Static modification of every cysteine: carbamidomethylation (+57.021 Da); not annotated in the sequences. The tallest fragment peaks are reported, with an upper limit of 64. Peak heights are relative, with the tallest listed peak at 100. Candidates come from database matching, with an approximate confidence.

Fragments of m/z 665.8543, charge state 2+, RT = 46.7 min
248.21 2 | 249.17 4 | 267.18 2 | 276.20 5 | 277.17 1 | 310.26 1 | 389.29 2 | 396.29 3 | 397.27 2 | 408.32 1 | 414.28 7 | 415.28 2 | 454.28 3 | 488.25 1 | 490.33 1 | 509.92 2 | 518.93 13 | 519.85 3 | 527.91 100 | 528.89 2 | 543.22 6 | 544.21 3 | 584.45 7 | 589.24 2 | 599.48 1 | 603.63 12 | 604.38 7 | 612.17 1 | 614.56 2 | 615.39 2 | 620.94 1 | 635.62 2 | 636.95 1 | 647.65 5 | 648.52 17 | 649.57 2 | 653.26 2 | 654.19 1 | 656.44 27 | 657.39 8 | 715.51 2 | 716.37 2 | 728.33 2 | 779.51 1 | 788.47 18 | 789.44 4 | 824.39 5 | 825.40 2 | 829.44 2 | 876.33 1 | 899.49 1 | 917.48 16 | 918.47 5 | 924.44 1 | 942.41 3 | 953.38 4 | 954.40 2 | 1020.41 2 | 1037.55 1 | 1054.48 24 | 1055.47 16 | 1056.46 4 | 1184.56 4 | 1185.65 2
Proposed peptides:
1) YIHEGQTLLEK | 99%
Modified residues: none
Chemical formula: C60H95N15O19
Monoisotopic mass: 1329.6929 Da
Error: +0.9 ppm
Explained intensity: 66%
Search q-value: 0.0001
Observed mass: 1329.694 Da
Residues whose order the peaks leave open: Y1-I2, G5-Q6, T7-L8
Ions assigned: 249.17 a2; 276.20 y2; 396.29 b3-H2O; 414.28 b3; 415.28 b3+i; 518.93 y9-H2O²⁺; 527.91 y9²⁺; 543.22 b4; 544.21 b4+i; 603.63 y5; 656.44 precursor-H2O²⁺; 728.33 b6; 788.47 y7; 789.44 y7+i; 917.48 y8; 918.47 y8+i; 942.41 b8; 1054.48 y9; 1184.56 b10; 1185.65 b10+i

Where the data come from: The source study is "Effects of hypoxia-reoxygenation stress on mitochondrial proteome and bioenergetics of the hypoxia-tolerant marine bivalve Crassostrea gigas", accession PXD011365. Sample from Magallana gigas. Conditions of this sample: material: gill mitochondria; extract: phosphoprotein-enriched mitochondrial proteins. Proteins were subjected to digestion with trypsin. These are CID spectra. Fragment tolerance: 0.5 m/z.